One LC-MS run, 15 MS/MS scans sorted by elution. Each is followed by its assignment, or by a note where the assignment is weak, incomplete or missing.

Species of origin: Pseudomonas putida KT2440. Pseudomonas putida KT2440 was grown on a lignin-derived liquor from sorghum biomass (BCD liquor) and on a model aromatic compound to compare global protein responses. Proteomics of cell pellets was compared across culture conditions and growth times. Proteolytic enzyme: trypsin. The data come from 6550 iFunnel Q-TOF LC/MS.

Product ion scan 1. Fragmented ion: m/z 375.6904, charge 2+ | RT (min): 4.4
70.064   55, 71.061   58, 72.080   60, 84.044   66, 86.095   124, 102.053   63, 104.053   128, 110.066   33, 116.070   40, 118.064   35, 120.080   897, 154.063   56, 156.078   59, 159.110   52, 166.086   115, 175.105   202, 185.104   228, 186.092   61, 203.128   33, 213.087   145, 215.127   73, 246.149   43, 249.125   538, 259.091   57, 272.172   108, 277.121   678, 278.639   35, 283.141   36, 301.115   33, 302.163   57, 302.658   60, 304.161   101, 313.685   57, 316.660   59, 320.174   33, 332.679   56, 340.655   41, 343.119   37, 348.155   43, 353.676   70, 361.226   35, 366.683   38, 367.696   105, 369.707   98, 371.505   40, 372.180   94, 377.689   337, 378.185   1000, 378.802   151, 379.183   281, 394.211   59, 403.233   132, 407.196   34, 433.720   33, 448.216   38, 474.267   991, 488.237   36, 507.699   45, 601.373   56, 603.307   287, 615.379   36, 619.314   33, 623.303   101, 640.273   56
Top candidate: FEGQAAK
Certainty: 0.45
Alternative assignments: none of these (0.55)
Annotation:
- y(5), 474.267
- y(6), 603.307
- y(6) 2+, 302.163
- b(2), 277.121
- a(2), 249.125
- prec-H2O 2+, 366.683
- imm. E-H2O, 84.044
- imm. F, 120.080

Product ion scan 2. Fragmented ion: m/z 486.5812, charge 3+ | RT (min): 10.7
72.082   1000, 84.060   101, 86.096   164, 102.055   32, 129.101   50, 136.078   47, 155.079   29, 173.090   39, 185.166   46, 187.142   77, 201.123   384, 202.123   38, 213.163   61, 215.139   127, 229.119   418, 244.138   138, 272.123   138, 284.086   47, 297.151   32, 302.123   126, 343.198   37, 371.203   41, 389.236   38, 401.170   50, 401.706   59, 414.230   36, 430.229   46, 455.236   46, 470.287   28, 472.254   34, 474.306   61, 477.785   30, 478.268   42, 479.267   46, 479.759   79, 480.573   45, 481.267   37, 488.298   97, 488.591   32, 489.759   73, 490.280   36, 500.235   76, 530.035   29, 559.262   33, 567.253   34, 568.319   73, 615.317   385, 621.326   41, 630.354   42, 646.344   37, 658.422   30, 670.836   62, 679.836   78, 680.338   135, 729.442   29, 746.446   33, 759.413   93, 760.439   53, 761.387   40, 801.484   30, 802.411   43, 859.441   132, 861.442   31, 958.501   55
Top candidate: VEGDVVGAYLHGNK
Certainty: 0.99
Annotation:
- y(4), 455.236
- y(5), 568.319
- y(7), 802.411
- y(7) 2+, 401.706
- y(8), 859.441
- y(8) 2+, 430.229
- y(9), 958.501
- y(9) 2+, 479.759
- y(12) 2+, 615.317
- y(13) 2+, 679.836
- b(2), 229.119
- b(4), 401.170
- b(5), 500.235
- y(1)-H2O, 129.101
- y(13)-H2O 2+, 670.836
- a(2), 201.123
- prec-H2O 3+, 480.573
- int. GDV, 272.123
- imm. V, 72.082
- imm. L/I, 86.096
- imm. E, 102.055
- imm. Y, 136.078
- a(2) isotope, 202.123

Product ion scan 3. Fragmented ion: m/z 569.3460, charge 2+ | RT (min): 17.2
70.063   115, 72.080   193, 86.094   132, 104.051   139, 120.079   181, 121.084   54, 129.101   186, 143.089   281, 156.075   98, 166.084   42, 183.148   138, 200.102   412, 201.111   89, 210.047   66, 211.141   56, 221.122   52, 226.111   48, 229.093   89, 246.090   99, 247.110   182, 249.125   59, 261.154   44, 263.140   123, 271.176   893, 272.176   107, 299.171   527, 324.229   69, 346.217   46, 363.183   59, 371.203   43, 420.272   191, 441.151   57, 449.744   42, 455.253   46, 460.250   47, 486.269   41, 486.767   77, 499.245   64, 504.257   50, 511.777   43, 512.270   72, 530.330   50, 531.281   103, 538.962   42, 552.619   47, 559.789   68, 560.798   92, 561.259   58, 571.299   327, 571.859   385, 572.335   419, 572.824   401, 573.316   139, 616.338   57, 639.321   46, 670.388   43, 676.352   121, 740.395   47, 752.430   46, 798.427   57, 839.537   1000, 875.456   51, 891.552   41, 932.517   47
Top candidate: AAGVPLVVAVNK
Certainty: 0.90
Annotation:
- y(2), 261.154
- y(5), 530.330
- y(8), 839.537
- y(8) 2+, 420.272
- b(3), 200.102
- b(4), 299.171
- y(1)-H2O, 129.101
- a(4), 271.176
- imm. P, 70.063
- imm. V, 72.080
- imm. L/I, 86.094

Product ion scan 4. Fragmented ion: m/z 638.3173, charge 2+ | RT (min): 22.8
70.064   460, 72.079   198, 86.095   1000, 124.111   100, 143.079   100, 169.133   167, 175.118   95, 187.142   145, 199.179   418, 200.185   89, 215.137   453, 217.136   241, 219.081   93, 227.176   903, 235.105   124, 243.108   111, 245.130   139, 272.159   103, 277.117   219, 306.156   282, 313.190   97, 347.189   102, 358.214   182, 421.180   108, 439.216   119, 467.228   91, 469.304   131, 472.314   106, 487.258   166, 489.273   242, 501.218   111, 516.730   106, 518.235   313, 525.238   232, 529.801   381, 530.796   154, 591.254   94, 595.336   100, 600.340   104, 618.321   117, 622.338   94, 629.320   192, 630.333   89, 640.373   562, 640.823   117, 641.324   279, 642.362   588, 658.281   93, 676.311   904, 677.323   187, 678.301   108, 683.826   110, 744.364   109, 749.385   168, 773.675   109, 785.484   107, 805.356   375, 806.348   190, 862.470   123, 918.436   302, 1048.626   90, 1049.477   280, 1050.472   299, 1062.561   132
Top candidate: ILMLEGTPDMR
Certainty: 0.99
Annotation:
- y(1), 175.118
- y(2), 306.156
- y(3), 421.180
- y(4), 518.235
- y(6), 676.311
- y(7), 805.356
- y(8), 918.436
- y(9), 1049.477
- y(9) 2+, 525.238
- b(2), 227.176
- b(3), 358.214
- b(5), 600.340
- y(4)-NH3, 501.218
- y(9)-NH3 2+, 516.730
- a(2), 199.179
- prec-H2O 2+, 629.320
- int. LM-CO, 217.136
- int. LM, 245.130
- int. LMLE, 487.258
- imm. P, 70.064
- imm. L/I, 86.095
- a(2) isotope, 200.185
- y(9) isotope, 1050.472

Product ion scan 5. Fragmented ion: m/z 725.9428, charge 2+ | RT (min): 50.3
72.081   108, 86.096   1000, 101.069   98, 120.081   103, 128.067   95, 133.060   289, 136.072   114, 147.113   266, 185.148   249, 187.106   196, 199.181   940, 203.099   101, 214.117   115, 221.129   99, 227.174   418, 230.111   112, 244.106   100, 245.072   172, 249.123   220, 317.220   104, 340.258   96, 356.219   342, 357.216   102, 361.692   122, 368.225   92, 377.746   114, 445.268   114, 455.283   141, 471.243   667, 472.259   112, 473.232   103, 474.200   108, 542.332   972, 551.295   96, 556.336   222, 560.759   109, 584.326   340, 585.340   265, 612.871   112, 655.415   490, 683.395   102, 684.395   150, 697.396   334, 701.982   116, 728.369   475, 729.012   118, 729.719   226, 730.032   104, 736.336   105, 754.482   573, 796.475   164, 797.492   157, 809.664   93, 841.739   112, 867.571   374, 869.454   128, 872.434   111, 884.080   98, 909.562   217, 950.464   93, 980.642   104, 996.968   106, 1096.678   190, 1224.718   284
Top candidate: LIEDILVLPQGLK
Certainty: 0.99
Annotation:
- y(1), 147.113
- y(3), 317.220
- y(4), 445.268
- y(5), 542.332
- y(6), 655.415
- y(7), 754.482
- y(7) 2+, 377.746
- y(8), 867.571
- y(9), 980.642
- y(11), 1224.718
- y(11) 2+, 612.871
- b(2), 227.174
- b(3), 356.219
- b(4), 471.243
- b(5), 584.326
- b(7), 796.475
- b(8), 909.562
- a(2), 199.181
- a(5), 556.336
- imm. V, 72.081
- imm. L/I, 86.096

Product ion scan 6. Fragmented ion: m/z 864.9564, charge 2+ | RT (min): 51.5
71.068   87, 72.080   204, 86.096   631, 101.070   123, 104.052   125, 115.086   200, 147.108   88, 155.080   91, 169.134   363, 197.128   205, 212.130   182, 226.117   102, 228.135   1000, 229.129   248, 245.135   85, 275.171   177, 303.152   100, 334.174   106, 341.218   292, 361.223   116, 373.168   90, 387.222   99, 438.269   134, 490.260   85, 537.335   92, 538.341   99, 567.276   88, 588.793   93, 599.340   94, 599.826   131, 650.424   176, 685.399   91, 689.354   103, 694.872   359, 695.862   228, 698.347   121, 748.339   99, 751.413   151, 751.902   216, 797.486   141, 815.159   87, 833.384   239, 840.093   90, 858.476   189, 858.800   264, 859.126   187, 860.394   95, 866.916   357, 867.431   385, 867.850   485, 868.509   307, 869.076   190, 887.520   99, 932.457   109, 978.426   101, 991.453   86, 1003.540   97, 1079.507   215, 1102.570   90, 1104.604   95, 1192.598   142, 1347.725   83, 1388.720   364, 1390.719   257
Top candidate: LNIPVIFVSGGPMEAGK
Certainty: 0.90
Annotation:
- y(3), 275.171
- y(9), 833.384
- y(10), 932.457
- y(11), 1079.507
- y(12), 1192.598
- y(14), 1388.720
- y(14) 2+, 694.872
- y(15) 2+, 751.413
- b(2), 228.135
- b(3), 341.218
- b(4), 438.269
- b(5), 537.335
- b(6), 650.424
- b(7), 797.486
- int. FVS, 334.174
- imm. V, 72.080
- imm. L/I, 86.096
- imm. M, 104.052

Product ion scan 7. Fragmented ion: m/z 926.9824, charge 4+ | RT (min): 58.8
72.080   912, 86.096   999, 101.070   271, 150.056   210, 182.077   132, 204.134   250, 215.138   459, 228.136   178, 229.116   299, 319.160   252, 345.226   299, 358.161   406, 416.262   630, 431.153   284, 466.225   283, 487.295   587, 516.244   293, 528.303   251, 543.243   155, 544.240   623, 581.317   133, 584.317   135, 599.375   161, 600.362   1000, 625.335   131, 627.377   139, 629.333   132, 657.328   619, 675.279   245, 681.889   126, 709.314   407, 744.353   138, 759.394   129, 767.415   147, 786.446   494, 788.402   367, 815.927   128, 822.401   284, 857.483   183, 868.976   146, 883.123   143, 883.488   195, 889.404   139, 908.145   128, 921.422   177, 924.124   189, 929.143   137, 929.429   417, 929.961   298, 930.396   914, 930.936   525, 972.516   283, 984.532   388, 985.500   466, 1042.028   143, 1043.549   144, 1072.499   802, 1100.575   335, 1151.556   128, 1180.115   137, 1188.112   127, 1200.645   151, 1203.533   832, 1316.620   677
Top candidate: TLIEAVQQTPGAGLTAAIDRPDSSLVGADAGELAALGR
Certainty: 0.90
Annotation:
- y(3), 345.226
- y(4), 416.262
- y(5), 487.295
- y(8), 786.446
- y(9), 857.483
- y(10), 972.516
- y(11), 1043.549
- y(12), 1100.575
- y(20) 2+, 985.500
- y(20) 3+, 657.328
- y(21) 2+, 1042.028
- b(2), 215.138
- b(5), 528.303
- b(6), 627.377
- b(8), 883.488
- b(9), 984.532
- b(24)-H2O 2+, 1188.112
- a(6), 599.375
- int. VGA, 228.136
- imm. V, 72.080
- imm. L/I, 86.096
- imm. Q, 101.070

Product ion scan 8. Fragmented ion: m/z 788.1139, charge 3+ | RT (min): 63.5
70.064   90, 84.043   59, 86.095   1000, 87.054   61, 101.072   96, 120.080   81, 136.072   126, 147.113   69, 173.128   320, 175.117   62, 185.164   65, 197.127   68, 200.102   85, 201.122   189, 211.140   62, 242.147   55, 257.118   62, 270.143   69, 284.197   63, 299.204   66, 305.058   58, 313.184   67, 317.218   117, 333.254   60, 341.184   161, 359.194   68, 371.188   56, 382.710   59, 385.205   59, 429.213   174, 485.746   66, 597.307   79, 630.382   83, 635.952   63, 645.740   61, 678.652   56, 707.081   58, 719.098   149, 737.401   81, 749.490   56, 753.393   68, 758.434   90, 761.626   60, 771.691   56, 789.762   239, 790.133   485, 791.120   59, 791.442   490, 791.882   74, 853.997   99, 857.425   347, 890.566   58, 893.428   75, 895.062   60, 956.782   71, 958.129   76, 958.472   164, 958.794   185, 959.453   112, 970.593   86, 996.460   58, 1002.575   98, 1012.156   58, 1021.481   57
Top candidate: SISAPLSPLQAQQAIVQELAVAK
Certainty: 0.90
Annotation:
- y(1), 147.113
- y(3), 317.218
- y(6), 630.382
- y(7), 758.434
- y(9), 970.593
- y(16) 2+, 853.997
- y(19) 2+, 1002.575
- b(2), 201.122
- b(4), 359.194
- b(3)-H2O, 270.143
- b(4)-H2O, 341.184
- a(2), 173.128
- int. AIV, 284.197
- int. LQA, 313.184
- imm. P, 70.064
- imm. E-H2O, 84.043
- imm. L/I, 86.095
- imm. Q, 101.072

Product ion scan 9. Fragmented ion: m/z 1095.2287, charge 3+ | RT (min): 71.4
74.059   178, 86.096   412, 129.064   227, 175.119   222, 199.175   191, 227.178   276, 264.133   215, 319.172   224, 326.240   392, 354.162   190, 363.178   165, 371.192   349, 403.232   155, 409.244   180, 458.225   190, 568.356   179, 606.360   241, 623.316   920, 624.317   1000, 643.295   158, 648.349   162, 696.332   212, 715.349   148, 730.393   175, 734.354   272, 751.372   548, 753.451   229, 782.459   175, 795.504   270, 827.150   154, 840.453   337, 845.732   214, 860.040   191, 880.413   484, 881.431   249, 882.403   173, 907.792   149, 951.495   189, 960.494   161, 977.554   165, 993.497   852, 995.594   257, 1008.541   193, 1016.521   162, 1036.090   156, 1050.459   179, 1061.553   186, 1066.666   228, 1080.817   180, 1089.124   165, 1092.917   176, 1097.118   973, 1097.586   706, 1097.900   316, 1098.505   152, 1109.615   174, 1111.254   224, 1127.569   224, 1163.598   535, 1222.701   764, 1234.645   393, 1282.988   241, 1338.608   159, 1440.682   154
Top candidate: ILVLENLAQDIGQQGAGDTLAGLIEQPSYTR
Certainty: 0.90
Annotation:
- y(1), 175.119
- y(5), 623.316
- y(6), 751.372
- y(7), 880.413
- y(8), 993.497
- y(10), 1163.598
- y(11), 1234.645
- b(2), 227.178
- b(3), 326.240
- b(7), 795.504
- b(10), 1109.615
- b(11), 1222.701
- y(6)-NH3, 734.354
- b(9)-NH3, 977.554
- int. IEQ, 371.192
- imm. T, 74.059
- imm. L/I, 86.096

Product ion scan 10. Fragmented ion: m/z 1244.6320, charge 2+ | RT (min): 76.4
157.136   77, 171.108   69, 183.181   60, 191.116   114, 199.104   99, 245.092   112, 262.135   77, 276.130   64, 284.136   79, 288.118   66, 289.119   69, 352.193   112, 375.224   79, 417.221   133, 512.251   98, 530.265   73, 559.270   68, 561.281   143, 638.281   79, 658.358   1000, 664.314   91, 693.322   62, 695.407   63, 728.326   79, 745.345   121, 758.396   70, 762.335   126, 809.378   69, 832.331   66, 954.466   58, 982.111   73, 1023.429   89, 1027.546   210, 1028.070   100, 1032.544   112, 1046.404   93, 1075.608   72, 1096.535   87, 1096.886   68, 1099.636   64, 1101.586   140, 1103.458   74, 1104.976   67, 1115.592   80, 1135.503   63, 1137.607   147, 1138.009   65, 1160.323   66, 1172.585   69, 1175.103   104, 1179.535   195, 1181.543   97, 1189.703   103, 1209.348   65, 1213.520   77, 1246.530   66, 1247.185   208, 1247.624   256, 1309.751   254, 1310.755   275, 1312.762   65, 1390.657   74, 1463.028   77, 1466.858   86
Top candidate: SEAFPTENFGVPLAGSLIPWIDK
Certainty: 0.90
Annotation:
- y(2), 262.135
- y(3), 375.224
- y(5), 658.358
- y(10), 1099.636
- y(12), 1309.751
- y(19) 2+, 1027.546
- b(3), 288.118
- b(7), 762.335
- b(9), 1023.429
- b(11), 1179.535
- int. PWID, 512.251
- y(12) isotope, 1310.755

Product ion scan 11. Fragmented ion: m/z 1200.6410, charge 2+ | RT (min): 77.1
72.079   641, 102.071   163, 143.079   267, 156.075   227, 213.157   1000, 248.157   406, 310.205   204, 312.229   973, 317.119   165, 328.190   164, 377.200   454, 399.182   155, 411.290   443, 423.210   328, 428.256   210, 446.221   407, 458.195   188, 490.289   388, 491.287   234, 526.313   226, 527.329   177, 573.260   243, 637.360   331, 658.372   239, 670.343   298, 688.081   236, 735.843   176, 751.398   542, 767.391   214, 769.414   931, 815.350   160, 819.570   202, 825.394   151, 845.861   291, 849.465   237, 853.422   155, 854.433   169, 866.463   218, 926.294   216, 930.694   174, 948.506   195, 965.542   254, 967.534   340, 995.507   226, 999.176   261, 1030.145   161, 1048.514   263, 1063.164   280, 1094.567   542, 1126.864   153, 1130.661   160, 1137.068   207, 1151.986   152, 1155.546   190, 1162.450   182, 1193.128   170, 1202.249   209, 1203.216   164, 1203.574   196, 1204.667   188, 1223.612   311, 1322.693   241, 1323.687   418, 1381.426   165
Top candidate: VLVVDDQPVIVEQLSEFLETK
Certainty: 0.99
Annotation:
- y(2), 248.157
- y(3), 377.200
- y(4), 490.289
- y(5), 637.360
- y(7), 853.422
- y(9), 1094.567
- y(10), 1223.612
- y(11), 1322.693
- y(17) 2+, 995.507
- b(2), 213.157
- b(3), 312.229
- b(4), 411.290
- b(5), 526.313
- b(7), 769.414
- b(8), 866.463
- b(9), 965.542
- b(7)-H2O, 751.398
- b(9)-NH3, 948.506
- imm. V, 72.079
- y(7) isotope, 854.433

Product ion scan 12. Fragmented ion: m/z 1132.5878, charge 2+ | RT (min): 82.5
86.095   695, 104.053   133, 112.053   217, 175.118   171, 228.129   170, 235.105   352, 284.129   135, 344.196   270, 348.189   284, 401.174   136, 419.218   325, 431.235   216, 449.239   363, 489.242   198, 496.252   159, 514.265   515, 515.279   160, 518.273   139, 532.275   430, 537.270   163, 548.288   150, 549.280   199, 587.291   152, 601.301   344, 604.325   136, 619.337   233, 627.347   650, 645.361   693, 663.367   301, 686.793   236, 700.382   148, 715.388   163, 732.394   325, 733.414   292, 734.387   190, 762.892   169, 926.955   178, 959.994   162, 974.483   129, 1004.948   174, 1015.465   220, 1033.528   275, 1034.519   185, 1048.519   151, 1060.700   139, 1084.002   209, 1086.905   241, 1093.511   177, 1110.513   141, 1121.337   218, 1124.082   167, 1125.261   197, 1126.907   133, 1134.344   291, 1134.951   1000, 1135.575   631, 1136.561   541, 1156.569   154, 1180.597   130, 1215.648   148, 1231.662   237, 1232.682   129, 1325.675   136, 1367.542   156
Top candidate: SFITTISPWVVTAEALEPFR
Certainty: 0.45
Alternative assignments: SFITTLSPWVVTAEALEPFR (0.45)
These differ only by I and L, which have the same mass.
Annotation, taking the likeliest candidate:
- y(1), 175.118
- y(4), 548.288
- y(6), 732.394
- b(2), 235.105
- b(3), 348.189
- b(4), 449.239
- b(6), 663.367
- b(9), 1033.528
- b(11), 1231.662
- b(5)-H2O, 532.275
- b(6)-H2O, 645.361
- prec-NH3 2+, 1124.082
- imm. L/I, 86.095

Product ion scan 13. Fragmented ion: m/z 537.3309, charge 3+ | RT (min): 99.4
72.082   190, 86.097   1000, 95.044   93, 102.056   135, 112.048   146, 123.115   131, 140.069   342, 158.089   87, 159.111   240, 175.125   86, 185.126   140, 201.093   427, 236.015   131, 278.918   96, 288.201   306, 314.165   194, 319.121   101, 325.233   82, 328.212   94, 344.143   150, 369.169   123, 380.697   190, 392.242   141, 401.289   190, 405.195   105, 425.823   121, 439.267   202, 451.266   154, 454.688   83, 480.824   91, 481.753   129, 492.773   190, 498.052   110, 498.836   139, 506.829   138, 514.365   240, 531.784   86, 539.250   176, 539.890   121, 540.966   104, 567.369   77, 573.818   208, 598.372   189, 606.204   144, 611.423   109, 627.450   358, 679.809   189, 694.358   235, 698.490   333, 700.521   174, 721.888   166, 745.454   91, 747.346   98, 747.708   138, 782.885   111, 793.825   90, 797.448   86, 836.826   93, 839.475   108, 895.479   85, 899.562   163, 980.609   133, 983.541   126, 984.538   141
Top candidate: SVAELVLAEAILLLR
Certainty: 0.90
Annotation:
- y(2), 288.201
- y(3), 401.289
- y(4), 514.365
- y(5), 627.450
- y(6), 698.490
- b(10), 983.541
- y(1)-NH3, 158.089
- a(2), 159.111
- imm. V, 72.082
- imm. L/I, 86.097
- b(10) isotope, 984.538

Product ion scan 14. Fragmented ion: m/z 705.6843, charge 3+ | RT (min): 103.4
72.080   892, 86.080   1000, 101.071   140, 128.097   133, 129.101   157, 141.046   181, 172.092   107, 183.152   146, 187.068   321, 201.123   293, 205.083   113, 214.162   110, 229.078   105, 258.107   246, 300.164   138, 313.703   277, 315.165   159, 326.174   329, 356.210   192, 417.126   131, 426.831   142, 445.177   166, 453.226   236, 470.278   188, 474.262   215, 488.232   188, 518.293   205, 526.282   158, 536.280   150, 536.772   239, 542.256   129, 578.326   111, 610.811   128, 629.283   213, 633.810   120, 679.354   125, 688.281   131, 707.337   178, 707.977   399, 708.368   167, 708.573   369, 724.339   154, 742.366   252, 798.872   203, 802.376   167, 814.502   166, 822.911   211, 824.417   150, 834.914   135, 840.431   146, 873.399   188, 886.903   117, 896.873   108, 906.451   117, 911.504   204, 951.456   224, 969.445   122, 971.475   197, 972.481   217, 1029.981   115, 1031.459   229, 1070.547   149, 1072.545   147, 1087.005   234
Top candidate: VDGEDLLVMAENEILAVVEG
Certainty: 0.90
Annotation:
- y(2), 205.083
- y(5), 474.262
- y(10), 1072.545
- b(6), 629.283
- b(7), 742.366
- b(9), 972.481
- y(2)-H2O, 187.068
- imm. V, 72.080

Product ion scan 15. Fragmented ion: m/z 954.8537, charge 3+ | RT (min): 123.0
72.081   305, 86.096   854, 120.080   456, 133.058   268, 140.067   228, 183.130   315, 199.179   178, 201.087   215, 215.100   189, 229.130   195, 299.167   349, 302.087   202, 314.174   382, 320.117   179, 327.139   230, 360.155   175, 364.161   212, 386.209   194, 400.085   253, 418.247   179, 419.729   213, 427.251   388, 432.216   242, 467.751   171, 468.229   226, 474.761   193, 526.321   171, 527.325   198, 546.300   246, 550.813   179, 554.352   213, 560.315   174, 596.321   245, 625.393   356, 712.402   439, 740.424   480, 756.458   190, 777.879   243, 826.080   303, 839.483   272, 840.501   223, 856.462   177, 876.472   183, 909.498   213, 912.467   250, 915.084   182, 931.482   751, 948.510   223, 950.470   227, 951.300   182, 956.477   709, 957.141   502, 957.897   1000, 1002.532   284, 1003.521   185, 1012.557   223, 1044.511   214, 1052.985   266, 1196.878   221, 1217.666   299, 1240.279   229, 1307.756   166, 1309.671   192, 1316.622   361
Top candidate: LAELVVDVPSLLANLAELAGESLLAGER
Certainty: 0.90
Annotation:
- y(4), 432.216
- y(9), 931.482
- y(10), 1002.532
- y(20) 2+, 1012.557
- b(3), 314.174
- b(4), 427.251
- b(5), 526.321
- b(6), 625.393
- b(7), 740.424
- b(8), 839.483
- y(8)-H2O, 856.462
- imm. V, 72.081
- imm. L/I, 86.096